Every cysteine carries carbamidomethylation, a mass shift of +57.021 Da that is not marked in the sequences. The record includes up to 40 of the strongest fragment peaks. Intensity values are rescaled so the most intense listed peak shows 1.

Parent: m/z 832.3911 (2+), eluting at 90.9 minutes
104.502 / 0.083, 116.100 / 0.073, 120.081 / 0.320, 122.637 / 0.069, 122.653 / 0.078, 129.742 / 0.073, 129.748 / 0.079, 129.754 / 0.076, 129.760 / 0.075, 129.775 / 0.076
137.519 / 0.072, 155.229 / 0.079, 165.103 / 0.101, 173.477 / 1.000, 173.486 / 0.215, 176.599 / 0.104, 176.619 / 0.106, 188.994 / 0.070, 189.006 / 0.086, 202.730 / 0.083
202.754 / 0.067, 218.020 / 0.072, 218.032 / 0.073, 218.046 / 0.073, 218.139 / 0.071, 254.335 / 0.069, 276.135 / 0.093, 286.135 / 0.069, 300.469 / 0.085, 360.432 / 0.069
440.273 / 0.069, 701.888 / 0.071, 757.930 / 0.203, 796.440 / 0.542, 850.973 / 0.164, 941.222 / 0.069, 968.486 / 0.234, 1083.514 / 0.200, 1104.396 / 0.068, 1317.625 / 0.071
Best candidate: FQASFN[Deamidated]GDPFTLYR
Confidence in the match: 0.85
Modifications: deamidation on N6 | Molecular formula: C78H106N18O23 | Calculated mass: 1662.7678 Da | Bonds covered: 5 of 13 | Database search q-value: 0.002 | Species: Nitratidesulfovibrio vulgaris | Order not fixed by the main ion series: F1-Q2, S4-F5, G7-D8, P9-R14
Identified fragments: 120.081: immonium F, 276.135: b2, 796.440: y6, 968.486: y8, 1083.514: y9, 1317.625: y11

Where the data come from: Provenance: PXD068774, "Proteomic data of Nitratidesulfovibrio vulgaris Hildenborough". The origin of the sample is Nitratidesulfovibrio vulgaris str. Hildenborough. The sample: strain: Hildenborough DSM 644; material: whole cell pellet; treatment: no sulfamethoxazole; dose: 0 µM; medium: hydrogen, acetate, sulfate; time: day 31, late stationary phase; extract: tryptic digest of crude extract. Digestion enzyme: trypsin. MS instrument: Orbitrap Fusion | fragmentation: HCD.